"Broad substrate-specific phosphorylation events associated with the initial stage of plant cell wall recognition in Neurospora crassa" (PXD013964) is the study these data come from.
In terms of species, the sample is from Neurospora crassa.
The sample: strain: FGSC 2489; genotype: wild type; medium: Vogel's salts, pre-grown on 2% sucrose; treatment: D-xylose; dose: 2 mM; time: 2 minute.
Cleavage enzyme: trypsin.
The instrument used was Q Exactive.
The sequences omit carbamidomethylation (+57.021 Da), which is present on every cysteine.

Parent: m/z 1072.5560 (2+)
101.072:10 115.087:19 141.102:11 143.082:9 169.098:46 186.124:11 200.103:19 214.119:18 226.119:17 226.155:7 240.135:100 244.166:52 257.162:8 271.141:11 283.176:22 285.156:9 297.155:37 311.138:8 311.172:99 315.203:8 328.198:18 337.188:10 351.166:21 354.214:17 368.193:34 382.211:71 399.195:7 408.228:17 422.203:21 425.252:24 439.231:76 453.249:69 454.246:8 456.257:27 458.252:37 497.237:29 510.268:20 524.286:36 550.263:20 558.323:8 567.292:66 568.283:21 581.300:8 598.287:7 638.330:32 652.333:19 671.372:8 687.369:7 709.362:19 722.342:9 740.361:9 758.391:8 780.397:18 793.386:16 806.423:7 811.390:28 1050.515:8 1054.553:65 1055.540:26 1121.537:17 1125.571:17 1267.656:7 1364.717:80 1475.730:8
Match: AAAPAAAQQPAAAPQAAETAAAPK
How sure: 0.99
Lower-ranked matches: nothing close
PTMs: none; Chemical formula: C92H150N28O31; Monoisotopic mass: 2143.1022 Da; Precursor mass error: -2.2 ppm; Intensity explained: 68%; Bond coverage: 16 of 23; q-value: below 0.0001; Residues whose order the peaks leave open: P14-A16, T19-A21, P23-K24
Peaks accounted for: 244.166 [y2], 315.203 [y3], 558.323 [y6], 687.369 [y7], 758.391 [y8], 1054.553 [y11], 1125.571 [y12], 1267.656 [y14], 1364.717 [y15], 143.082 [b2], 214.119 [b3], 311.172 [b4], 382.211 [b5], 453.249 [b6], 524.286 [b7], 652.333 [b8], 780.397 [b9], 226.155 [y2-18], 1475.730 [y16-17], 115.087 [a2], 186.124 [a3], 283.176 [a4], 354.214 [a5], 425.252 [a6], 240.135 [AAP internal], 271.141 [AAQ internal], 297.155 [QPA internal], 368.193 [QPAA internal], 408.228 [PAAAP internal], 439.231 [PAAAQ internal], 497.237 [PQAAE internal], 567.292 [PAAAQQ internal], 598.287 [PQAAET internal], 101.072 [imm. Q]